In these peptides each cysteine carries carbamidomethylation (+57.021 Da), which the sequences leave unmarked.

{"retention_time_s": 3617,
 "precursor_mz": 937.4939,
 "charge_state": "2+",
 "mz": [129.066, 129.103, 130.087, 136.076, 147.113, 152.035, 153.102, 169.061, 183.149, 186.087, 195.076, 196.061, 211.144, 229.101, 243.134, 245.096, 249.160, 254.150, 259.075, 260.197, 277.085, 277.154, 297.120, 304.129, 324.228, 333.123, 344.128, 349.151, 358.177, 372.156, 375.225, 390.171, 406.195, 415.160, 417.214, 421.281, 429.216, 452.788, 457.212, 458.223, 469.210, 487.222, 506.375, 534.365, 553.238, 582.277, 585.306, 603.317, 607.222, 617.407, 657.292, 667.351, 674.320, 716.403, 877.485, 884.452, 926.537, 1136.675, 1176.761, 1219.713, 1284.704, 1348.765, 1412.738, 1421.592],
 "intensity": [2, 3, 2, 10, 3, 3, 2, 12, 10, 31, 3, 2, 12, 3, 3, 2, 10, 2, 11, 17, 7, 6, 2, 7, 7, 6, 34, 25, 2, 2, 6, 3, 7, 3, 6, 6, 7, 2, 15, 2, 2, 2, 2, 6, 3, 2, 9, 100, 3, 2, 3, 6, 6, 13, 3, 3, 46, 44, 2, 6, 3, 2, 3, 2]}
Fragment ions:
- y1, 147.113
- y2, 260.197
- y3, 375.225
- y5, 603.317
- y6, 716.403
- y8, 926.537
- y10, 1136.675
- b2, 186.087
- b3, 349.151
- y1-H2O, 129.103
- y1-NH3, 130.087
- y5-H2O, 585.306
- y11-CH4SO, 1219.713
- b2-NH3, 169.061
- b8-CH4SO, 884.452
- PL-CO internal, 183.149
- PL internal, 211.144
- PM internal, 229.101
- LE internal, 243.134
- M(+15.99)P internal, 245.096
- YL-CO internal, 249.160
- EM(+15.99)-H2O internal, 259.075
- EM(+15.99) internal, 277.085
- YL internal, 277.154
- LPL internal, 324.228
- PMD internal, 344.128
- M(+15.99)PL internal, 358.177
- LEM(+15.99)-H2O internal, 372.156
- LEM(+15.99) internal, 390.171
- YLE internal, 406.195
- PLPL internal, 421.281
- LPMD internal, 457.212
- LEM(+15.99)P internal, 487.222
- PLPLL internal, 534.365
- PLLPMD internal, 667.351
- immonium Y, 136.076
Potential peptides:
  GQYLEM(+15.99)PLPLLPMDLK: almost certain
Mods: oxidation on M6; Chemical formula: C86H140N18O24S2; Calculated monoisotopic mass: 1872.9729 Da; Precursor mass error: +0.2 ppm; Share of listed intensity explained: 85%; Bonds covered: 9 of 15; Protein match: Collagen alpha-2(VIII) chain (COL8A2, P25067); Species: Homo sapiens; Measured neutral mass: 1872.973 Da

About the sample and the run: Material from Homo sapiens was analysed. Proteolytic enzyme: trypsin. Ion dissociation was performed by HCD.